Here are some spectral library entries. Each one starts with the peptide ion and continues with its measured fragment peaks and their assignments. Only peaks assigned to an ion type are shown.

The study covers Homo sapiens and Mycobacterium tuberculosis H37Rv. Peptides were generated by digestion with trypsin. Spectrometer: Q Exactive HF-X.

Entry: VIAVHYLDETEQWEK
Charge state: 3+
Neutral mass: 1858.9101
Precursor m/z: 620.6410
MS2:
185.1650 | 1000 a2; 110.0710 | 640 imm. H; 308.1710 | 476 internal AVH;
129.1020 | 333 y1-H2O; 159.0910 | 315 imm. W; 147.1130 | 295 y1;
136.0760 | 275 imm. Y; 1340.5990 | 239 y10; 739.3330 | 238 y11 2+;
1177.5370 | 237 y9; 213.1600 | 216 b2; 130.0860 | 212 y1-NH3;
462.2340 | 191 y3; 301.1290 | 187 internal HY; 1064.4520 | 176 y8;
471.2340 | 161 internal AVHY; 101.0710 | 155 imm. Q; 273.1340 | 136 internal HY-CO;
258.1440 | 126 y2-H2O; 820.3820 | 113 y6; 102.0550 | 103 imm. E;
590.2920 | 99 y4; 237.1340 | 95 internal VH; 719.3350 | 93 y5;
276.1550 | 92 y2; 573.2660 | 81 y4-NH3; 949.4240 | 78 y7;
824.3850 | 72 y13 2+
Est. probability: 99%